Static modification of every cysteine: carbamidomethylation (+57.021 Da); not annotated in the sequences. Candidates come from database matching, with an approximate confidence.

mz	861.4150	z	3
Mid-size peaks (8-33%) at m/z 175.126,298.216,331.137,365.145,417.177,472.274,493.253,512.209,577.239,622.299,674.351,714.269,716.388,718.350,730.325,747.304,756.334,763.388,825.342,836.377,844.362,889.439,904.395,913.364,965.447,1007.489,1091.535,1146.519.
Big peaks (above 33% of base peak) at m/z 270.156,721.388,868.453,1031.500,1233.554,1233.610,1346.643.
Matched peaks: 493.253 = y3+, 622.299 = y4+, 1031.500 = y7+, 1146.519 = y8+, 1233.554 = y9+, 1346.643 = y10+, 472.274 = b5+, 674.351 = b7-H2O+, 889.439 = b9-H2O+, 298.216 = int. ILA
Suggested sequence: SSILAGYSQSNQLSDYFVEQW(+3.99)R - tentative
Measured neutral mass: 2581.223 Da

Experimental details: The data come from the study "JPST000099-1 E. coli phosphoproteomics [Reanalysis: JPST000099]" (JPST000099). Organism of origin: Escherichia coli. Conditions of this sample: extract: phosphopeptide enrichment. The sample was digested using trypsin. Instrument of acquisition: TripleTOF 5600.